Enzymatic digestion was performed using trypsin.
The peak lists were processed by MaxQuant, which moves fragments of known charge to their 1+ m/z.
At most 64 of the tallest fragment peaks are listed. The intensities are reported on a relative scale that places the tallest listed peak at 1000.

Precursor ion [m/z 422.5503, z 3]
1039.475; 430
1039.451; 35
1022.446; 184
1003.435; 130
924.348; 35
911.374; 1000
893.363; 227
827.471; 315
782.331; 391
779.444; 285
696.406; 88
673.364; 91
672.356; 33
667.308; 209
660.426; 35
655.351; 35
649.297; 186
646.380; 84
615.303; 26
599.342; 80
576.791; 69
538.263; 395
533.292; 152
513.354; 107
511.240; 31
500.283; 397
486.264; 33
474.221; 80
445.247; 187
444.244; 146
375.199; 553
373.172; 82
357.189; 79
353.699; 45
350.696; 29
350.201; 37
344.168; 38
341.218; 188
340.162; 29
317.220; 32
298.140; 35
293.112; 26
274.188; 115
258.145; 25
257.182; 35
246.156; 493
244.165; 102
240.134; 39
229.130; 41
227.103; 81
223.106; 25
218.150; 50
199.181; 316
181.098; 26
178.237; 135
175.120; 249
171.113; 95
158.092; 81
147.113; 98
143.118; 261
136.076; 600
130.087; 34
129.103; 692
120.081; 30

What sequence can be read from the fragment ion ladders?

With a charge of 3+, the precursor at m/z 422.5503 amounts to 1264.629 Da as a neutral molecule.

y series, read from the C-terminus, beginning at water plus a proton (19.018):
y1 175.120: +156.102 = R
y2 246.156: +71.036 = A
y3 375.199: +129.043 = E
y4 538.263: +163.064 = Y
y5 667.308: +129.045 = E
y6 782.331: +115.023 = D
y7 911.374: +129.043 = E
y8 1039.475: +128.101 = K
The whole peptide (MH+) lies 226.16 above the last y ion, matching possibly L/I + L/I

These singly charged ions give only part of the sequence: <gap 226.16>KEDEYEAR.

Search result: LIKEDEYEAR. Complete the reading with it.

226.16: LI, 226.168 by calculation
The whole peptide comes to 1264.630 Da, against 1264.629 measured.

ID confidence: 0.99
Peak identities: 911.374 y(7), 136.076 immonium Y, 375.199 y(3), 246.156 y(2), 1039.475 y(8), 538.263 y(4), 782.331 y(6), 199.181 a(2), 175.120 y(1), 893.363 y(7)-H2O, 667.308 y(5), 649.297 y(5)-H2O, 1022.446 y(8)-NH3, 373.172 internal-KED, 158.092 y(1)-NH3, 599.342 b(5), 357.189 y(3)-H2O, 576.791 y(9) 2+, 229.130 y(2)-NH3, 240.134 internal-KE-H2O, 511.240 y(8)-H2O 2+, 293.112 internal-EY, 258.145 internal-KE